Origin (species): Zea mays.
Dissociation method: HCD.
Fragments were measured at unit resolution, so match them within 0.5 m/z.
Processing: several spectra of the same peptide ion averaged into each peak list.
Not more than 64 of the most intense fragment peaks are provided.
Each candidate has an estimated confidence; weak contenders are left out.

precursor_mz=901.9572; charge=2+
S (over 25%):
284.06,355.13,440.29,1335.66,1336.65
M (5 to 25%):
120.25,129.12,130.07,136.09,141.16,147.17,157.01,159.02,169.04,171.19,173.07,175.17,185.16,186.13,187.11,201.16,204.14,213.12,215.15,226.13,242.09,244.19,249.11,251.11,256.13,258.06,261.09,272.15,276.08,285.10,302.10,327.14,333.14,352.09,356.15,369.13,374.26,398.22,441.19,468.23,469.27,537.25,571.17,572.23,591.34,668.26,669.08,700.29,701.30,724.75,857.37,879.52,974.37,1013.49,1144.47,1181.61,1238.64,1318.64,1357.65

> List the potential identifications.
APDALPGPALAEYYAQR
Conf.: firm, 99%

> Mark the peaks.
- y1, 175.17
- y3, 374.26
- y5, 700.29
- y8, 1013.49
- y10, 1181.61
- y10++, 591.34
- y11, 1238.64
- y12, 1335.66
- y12++, 668.26
- b2, 169.04
- b3, 284.06
- b4, 355.13
- b5, 468.23
- b11, 974.37
- y1-H2O, 157.01
- y12-NH3, 1318.64
- a2, 141.16
- a3, 256.13
- a4, 327.14
- a5, 440.29
- immonium Y, 136.09
- b5 M+1, 469.27
- y12 M+1, 1336.65